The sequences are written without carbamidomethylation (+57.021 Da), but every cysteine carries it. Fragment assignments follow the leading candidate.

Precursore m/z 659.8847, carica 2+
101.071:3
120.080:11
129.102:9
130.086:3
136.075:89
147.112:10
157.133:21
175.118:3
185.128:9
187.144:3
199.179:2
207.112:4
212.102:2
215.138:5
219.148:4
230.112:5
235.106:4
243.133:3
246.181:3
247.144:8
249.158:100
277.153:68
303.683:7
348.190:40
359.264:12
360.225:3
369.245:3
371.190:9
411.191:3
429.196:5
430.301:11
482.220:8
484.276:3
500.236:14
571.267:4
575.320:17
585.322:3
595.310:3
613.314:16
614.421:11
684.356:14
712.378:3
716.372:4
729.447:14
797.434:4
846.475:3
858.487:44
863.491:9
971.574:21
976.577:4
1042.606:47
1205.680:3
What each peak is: y1 (147.112), y2 (246.181), y3 (359.264), y4 (430.301), y6 (614.421), y7 (729.447), y8 (858.487), y9 (971.574), y10 (1042.606), y11 (1205.680), b2 (277.153), b3 (348.190), y1-H2O (129.102), y1-NH3 (130.086), a2 (249.158), internal AI-CO (157.133), internal AI (185.128), internal YA-CO (207.112), internal IE-CO (215.138), internal YA (235.106), internal IE (243.133), internal DALA (371.190), internal AIED (429.196), immonium Y (136.075)
Sequences that fit:
  LYAIEDALALVK - 99%
Modifications: none
Elemental formula: C62H103N13O18
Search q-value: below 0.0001
Protein match: Large ribosomal subunit protein uL1 (rplA, A0AAW3N8T4)
Measured neutral mass: 1317.755 Da

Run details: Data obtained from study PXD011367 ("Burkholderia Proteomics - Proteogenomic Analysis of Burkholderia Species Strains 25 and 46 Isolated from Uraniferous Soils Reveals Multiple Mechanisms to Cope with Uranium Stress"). Species sampled: Burkholderia sp. H5.7(2011). Sample conditions: strain: SRS-46; genome: SAMN08567954; material: cells; treatment: untreated (no uranium); dose: 0 µM uranium; time: 1 day; medium: 4 M medium with 0.04% yeast extract. Peptides were produced with trypsin as the protease. Mass spectrometer used: Q Exactive.